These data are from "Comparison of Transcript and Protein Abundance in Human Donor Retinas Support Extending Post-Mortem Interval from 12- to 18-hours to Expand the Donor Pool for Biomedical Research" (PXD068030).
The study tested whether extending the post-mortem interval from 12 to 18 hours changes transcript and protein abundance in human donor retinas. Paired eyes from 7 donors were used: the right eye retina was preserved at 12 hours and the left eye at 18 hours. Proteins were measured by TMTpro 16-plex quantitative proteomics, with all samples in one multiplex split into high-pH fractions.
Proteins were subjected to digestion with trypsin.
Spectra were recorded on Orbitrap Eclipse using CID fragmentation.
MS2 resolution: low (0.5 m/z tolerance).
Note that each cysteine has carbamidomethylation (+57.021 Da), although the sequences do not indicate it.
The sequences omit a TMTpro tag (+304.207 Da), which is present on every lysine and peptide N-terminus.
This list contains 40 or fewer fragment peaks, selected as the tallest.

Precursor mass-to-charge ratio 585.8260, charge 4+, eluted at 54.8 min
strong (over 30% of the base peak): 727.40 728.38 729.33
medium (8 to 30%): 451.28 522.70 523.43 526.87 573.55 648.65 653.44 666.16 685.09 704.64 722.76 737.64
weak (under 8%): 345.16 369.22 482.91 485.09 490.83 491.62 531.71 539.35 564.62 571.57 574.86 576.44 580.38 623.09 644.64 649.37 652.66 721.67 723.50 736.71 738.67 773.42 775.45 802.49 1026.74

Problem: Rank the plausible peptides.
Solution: KWEEDRDTVVEGLR 99%

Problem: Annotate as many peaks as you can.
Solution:
y9++	522.70
b3++	526.87
y5+	573.55
y10++	580.38
b11+++	666.16
b12+++	685.09
b6++	727.40
b1+	737.64
y7+	773.42
y13++	802.49